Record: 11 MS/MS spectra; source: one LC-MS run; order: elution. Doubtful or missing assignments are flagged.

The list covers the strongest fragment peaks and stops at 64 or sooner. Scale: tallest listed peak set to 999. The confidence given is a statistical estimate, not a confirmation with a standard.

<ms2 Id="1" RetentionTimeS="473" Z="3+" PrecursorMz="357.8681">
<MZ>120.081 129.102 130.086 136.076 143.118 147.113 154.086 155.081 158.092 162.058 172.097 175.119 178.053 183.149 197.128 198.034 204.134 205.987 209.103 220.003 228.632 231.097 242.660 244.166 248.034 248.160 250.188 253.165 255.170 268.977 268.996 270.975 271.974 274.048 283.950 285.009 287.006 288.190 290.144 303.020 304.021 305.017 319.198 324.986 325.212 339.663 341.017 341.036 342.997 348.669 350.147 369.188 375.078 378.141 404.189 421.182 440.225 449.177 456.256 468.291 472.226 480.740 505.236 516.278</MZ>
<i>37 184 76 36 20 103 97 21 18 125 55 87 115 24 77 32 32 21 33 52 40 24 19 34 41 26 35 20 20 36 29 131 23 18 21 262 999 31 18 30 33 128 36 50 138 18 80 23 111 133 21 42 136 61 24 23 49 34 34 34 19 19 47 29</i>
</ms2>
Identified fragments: 158.092 = y1-NH3; 175.119 = y1; 253.165 = b2-NH3; 290.144 = y2; 404.189 = y3; 468.291 = b4; 505.236 = y4
Interpretation: LRPTVTNDR
Match confidence: 0.80
Other candidates: something else 0.20

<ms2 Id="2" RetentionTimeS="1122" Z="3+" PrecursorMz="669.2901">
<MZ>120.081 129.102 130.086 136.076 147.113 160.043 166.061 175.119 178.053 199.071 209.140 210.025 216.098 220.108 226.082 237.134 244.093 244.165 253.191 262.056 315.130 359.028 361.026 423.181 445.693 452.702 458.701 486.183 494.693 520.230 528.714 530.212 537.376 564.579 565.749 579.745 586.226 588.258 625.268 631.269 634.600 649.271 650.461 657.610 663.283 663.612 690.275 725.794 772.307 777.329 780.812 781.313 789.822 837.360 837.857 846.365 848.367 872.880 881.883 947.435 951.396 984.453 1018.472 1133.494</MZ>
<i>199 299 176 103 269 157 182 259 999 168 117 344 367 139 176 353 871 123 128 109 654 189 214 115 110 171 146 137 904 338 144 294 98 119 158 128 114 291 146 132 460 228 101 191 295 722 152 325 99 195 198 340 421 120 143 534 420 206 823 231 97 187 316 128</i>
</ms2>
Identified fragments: 175.119 = y1; 216.098 = a2; 226.082 = b2-H2O; 244.093 = b2; 315.130 = b3; 486.183 = b9-NH3(2+); 494.693 = b9(2+); 520.230 = y4; 530.212 = b10(2+); 564.579 = y15(3+); 579.745 = b11(2+); 586.226 = y10(2+); 588.258 = y16(3+); 631.269 = y5-H2O; 649.271 = y5; 663.283 = precursor-H2O(3+); 663.612 = precursor-NH3(3+); 690.275 = y12(2+); 725.794 = y13(2+); 777.329 = y6; 780.812 = y14-H2O(2+); 781.313 = y14-NH3(2+); 789.822 = y14(2+); 837.360 = y15-H2O(2+); 837.857 = y15-NH3(2+); 846.365 = y15(2+); 848.367 = y7; 872.880 = y16-H2O(2+); 881.883 = y16(2+); 947.435 = y8; 1018.472 = y9
Interpretation: NEAIQAAHDAVAQEGQC[+57.0215]R, carrying a potassium ion in place of a proton (+37.956 Da) at an undetermined site
Match confidence: 0.90
Other candidates: nothing close

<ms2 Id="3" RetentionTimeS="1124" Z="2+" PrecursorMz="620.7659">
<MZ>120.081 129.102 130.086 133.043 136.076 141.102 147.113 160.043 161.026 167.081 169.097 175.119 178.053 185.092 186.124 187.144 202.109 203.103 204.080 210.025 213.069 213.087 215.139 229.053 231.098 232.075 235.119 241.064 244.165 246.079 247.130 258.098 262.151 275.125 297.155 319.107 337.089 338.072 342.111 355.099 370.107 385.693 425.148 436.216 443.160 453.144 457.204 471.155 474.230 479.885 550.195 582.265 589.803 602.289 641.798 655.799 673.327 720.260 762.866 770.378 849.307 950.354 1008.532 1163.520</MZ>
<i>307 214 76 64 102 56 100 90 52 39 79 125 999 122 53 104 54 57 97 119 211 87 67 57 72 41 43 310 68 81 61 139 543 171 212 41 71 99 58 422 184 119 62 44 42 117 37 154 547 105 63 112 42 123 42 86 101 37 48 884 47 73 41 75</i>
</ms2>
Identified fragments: 141.102 = internal PA-CO; 169.097 = internal PA; 175.119 = y1; 185.092 = internal PD-CO; 203.103 = internal ET-CO; 213.069 = a2; 213.087 = internal PD; 231.098 = internal ET; 241.064 = b2; 262.151 = y2; 297.155 = internal PAQ; 342.111 = a3; 370.107 = b3; 385.693 = y7(2+); 436.216 = y8(2+); 443.160 = a4; 453.144 = b4-H2O; 457.204 = y4-NH3; 471.155 = b4; 474.230 = y4; 550.195 = b5-H2O; 602.289 = y5; 673.327 = y6; 770.378 = y7
Interpretation: C[+39.9949]PETPAQPDSR
Match confidence: 0.75
Other candidates: something else 0.25

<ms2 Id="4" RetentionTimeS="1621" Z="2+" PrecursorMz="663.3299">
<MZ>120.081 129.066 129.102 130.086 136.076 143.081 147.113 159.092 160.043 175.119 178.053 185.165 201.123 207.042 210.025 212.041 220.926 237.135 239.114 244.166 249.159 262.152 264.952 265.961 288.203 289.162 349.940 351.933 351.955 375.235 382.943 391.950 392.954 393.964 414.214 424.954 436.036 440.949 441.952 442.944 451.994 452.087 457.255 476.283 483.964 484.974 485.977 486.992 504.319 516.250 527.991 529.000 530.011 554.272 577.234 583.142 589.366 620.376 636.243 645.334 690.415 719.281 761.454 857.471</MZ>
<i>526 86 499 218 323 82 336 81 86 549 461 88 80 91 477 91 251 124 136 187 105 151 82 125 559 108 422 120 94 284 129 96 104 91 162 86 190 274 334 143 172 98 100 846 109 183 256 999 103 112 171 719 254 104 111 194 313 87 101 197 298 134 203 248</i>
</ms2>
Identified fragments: 136.076 = imm(Y); 175.119 = y1; 249.159 = a2; 288.203 = y2; 375.235 = y3; 414.214 = b3; 476.283 = y4; 516.250 = y9-H2O(2+); 589.366 = y5; 636.243 = b5; 690.415 = y6; 719.281 = b6-H2O; 761.454 = y7
Interpretation: YLHC[+47.9847]ATITSLR
Match confidence: 0.90
Other candidates: nothing close
Modified residues: trioxidation on C4

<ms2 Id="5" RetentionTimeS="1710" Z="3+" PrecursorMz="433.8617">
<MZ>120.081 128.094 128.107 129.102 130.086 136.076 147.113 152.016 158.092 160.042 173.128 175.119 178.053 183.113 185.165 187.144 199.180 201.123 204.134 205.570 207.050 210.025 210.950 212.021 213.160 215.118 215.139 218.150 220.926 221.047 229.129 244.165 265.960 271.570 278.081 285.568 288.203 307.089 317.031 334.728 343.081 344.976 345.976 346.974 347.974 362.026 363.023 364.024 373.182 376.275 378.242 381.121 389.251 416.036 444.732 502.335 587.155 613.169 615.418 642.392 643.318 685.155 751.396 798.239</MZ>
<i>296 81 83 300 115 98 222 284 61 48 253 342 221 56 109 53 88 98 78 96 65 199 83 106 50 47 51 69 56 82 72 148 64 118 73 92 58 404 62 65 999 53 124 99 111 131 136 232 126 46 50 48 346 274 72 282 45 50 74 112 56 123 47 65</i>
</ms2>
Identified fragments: 158.092 = y1-NH3; 175.119 = y1; 288.203 = y2; 389.251 = y3; 502.335 = y4; 615.418 = y5; 685.155 = b6; 798.239 = b7
Interpretation: C[+57.0215]AGNEDIITLR and a calcium ion in place of two protons (+37.947 Da), position not fixed by the fragments
Match confidence: 0.90
Other candidates: nothing close

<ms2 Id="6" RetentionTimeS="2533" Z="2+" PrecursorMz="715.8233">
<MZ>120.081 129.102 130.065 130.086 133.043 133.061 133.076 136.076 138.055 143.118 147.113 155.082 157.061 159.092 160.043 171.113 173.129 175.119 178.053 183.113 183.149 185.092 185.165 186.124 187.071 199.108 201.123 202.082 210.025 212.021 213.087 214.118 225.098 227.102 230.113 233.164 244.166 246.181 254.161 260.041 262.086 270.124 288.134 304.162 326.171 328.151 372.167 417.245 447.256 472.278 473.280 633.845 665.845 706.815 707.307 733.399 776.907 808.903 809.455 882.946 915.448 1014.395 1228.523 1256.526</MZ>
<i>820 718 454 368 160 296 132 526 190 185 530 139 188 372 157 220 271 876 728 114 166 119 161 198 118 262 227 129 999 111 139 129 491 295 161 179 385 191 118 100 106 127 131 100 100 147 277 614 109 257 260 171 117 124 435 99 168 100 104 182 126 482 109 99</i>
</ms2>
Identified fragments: -
Interpretation: no reliable match

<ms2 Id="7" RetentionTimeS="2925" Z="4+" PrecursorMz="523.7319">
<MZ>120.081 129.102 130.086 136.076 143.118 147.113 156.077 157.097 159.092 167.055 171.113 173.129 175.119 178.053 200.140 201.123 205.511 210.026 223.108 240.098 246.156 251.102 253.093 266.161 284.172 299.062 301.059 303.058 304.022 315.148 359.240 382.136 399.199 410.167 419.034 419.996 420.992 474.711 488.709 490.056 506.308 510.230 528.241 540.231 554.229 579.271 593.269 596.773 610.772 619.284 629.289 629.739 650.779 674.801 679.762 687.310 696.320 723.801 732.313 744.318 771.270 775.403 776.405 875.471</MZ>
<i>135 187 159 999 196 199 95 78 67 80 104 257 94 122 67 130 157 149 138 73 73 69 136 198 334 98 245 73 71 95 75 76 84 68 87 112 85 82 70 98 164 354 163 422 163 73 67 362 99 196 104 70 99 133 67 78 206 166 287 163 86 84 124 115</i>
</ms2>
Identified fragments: 129.102 = y1-H2O; 130.086 = y1-NH3; 136.076 = imm(Y); 147.113 = y1; 223.108 = a2; 251.102 = b2; 266.161 = y2-H2O; 284.172 = y2; 315.148 = y5(2+); 382.136 = internal EDH; 399.199 = y3; 510.230 = y4-H2O; 528.241 = y4; 629.289 = y5; 744.318 = y12(2+); 775.403 = b8
Interpretation: YSLSPGIGYMIQDTEDHK with a calcium ion in place of two protons (+37.947 Da) (unlocalised)
Match confidence: 0.40
Other candidates: something else 0.60

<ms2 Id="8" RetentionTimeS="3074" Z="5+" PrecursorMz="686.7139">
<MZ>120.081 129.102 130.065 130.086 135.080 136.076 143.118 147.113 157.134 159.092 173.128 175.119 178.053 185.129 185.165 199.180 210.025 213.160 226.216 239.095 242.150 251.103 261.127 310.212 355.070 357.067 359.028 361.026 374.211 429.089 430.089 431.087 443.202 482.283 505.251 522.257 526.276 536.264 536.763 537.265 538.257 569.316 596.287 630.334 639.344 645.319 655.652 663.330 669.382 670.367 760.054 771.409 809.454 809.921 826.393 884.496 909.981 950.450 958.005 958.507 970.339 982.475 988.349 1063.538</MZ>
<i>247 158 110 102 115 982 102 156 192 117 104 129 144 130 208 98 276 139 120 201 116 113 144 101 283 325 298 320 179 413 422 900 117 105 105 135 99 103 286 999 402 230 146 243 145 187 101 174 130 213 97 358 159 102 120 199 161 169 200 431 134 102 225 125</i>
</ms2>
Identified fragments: 136.076 = imm(Y); 159.092 = imm(W); 175.119 = y1; 482.283 = y4; 569.316 = y5; 670.367 = y6; 771.409 = y7; 884.496 = y8; 970.339 = b9-H2O; 982.475 = y16(2+); 988.349 = b9
Interpretation: EDEHSSTSDYSLIC[+57.0215]WHHIC[+57.0215]SVLTTSGHLR with an M+2 precursor
Match confidence: 0.90
Other candidates: nothing close
Modified residues: carbamidomethylation on C14 and carbamidomethylation on C19

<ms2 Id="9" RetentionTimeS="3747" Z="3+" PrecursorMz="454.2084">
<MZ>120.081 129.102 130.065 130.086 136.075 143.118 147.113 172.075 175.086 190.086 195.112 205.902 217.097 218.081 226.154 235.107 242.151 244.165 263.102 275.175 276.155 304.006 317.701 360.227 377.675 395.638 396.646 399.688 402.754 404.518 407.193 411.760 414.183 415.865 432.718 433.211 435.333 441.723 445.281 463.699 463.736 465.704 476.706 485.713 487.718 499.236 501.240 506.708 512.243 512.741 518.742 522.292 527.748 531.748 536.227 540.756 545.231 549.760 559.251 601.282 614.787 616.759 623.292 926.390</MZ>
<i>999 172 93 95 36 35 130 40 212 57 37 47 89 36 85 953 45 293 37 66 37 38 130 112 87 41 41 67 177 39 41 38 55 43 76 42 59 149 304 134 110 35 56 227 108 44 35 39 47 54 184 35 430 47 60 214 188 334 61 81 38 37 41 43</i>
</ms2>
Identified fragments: -
Interpretation: not identified

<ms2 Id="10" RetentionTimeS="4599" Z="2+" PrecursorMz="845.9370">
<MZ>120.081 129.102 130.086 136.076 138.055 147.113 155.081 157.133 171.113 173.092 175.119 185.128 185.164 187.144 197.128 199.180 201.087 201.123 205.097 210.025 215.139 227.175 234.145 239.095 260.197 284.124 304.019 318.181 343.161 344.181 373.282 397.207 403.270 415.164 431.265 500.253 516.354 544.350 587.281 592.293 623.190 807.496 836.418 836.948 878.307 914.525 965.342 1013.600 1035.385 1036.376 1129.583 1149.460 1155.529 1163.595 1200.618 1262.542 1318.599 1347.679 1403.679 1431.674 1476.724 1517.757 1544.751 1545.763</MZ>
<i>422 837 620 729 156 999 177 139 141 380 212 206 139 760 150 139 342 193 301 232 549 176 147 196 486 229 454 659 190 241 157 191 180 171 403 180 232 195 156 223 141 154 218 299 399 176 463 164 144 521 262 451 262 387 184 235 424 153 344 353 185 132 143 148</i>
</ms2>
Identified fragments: 120.081 = imm(F); 129.102 = y1-H2O; 130.086 = y1-NH3; 136.076 = imm(Y); 147.113 = y1; 187.144 = a2; 197.128 = b2-H2O; 199.180 = internal LL-CO; 201.123 = internal LS; 215.139 = b2; 227.175 = internal LL; 260.197 = y2; 344.181 = b3; 373.282 = y3; 592.293 = y11-NH3(2+); 807.496 = y7; 1129.583 = y10; 1155.529 = b11; 1200.618 = y11; 1318.599 = b12; 1347.679 = y12; 1403.679 = a13; 1431.674 = b13; 1476.724 = y13; 1544.751 = b14; 1545.763 = b14 isotope
Interpretation: TLEFAGQDLSAYLLK with a sodium ion in place of a proton (+21.982 Da) (unlocalised)
Match confidence: 0.90
Other candidates: nothing close

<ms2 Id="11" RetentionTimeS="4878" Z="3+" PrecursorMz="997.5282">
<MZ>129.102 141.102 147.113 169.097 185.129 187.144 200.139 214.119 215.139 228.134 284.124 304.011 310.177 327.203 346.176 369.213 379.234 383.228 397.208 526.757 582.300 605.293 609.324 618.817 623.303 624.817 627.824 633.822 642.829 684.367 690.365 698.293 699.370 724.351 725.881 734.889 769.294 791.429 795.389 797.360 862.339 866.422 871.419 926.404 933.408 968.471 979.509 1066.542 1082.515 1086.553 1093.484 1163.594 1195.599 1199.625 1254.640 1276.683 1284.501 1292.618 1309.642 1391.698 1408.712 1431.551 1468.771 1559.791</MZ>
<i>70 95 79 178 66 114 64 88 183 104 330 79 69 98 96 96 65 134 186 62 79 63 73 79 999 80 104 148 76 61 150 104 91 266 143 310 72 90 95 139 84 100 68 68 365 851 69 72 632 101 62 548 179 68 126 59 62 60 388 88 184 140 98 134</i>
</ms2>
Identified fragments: 129.102 = y1-H2O; 141.102 = internal PA-CO; 147.113 = y1; 169.097 = internal PA; 185.129 = internal LA; 187.144 = a2; 200.139 = internal NI-CO; 214.119 = internal VN; 215.139 = b2; 228.134 = internal NI; 310.177 = y2; 327.203 = internal LVN; 346.176 = internal PFT; 379.234 = internal PAPL; 383.228 = b4; 397.208 = y3; 605.293 = y5-H2O; 623.303 = y5; 633.822 = b12-H2O(2+); 642.829 = b12(2+); 690.365 = b13-H2O(2+); 699.370 = b13(2+); 724.351 = y6; 725.881 = b14-H2O(2+); 734.889 = b14(2+); 791.429 = b15(2+); 871.419 = y7; 968.471 = y8; 1082.515 = y9; 1195.599 = y10; 1292.618 = y11-NH3; 1309.642 = y11; 1408.712 = y12; 1468.771 = b14
Interpretation: LTPAPLKDEMTSLALVNINPFTPESYK with an M+1 precursor
Match confidence: 0.99
Other candidates: nothing close
Modified residues: none

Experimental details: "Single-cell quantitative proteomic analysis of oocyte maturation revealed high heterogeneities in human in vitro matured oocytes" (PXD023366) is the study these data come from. This one is from Homo sapiens. The sample: material: oocyte (single cell); time: metaphase II; treatment: in vitro maturation. Digested with trypsin. For these measurements the instrument was Q Exactive HF and fragmentation was done by HCD.